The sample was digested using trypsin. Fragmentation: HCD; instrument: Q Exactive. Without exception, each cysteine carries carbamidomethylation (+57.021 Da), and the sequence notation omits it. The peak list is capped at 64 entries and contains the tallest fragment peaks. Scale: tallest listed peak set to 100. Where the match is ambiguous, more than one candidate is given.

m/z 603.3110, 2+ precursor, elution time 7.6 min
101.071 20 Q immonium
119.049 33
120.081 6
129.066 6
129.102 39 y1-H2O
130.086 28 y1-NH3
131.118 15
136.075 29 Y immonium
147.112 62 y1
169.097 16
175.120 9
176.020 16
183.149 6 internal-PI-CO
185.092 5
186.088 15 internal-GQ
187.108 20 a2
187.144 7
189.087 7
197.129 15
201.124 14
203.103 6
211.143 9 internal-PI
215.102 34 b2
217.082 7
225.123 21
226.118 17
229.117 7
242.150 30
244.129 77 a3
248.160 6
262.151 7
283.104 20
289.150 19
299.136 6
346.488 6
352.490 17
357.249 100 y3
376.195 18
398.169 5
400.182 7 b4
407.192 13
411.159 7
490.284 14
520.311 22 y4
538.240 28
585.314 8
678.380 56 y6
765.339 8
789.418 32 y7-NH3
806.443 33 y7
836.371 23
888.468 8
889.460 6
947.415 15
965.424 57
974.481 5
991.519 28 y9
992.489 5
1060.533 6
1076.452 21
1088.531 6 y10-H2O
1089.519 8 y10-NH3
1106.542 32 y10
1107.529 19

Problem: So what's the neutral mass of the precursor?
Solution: The calculation (m/z − 1.00728) × 2 returns 1204.607 Da.

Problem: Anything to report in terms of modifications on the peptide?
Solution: Yes, as follows: formylation on S2.

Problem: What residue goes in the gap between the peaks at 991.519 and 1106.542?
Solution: With a residue mass of 115.027, serine (S) with formylation matches the gap of 115.023.

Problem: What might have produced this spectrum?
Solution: VS(fo)GQQGTYPIK
Probability: 0.85

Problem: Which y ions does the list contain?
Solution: y1, y3, y4, y6, y7, y9 and y10.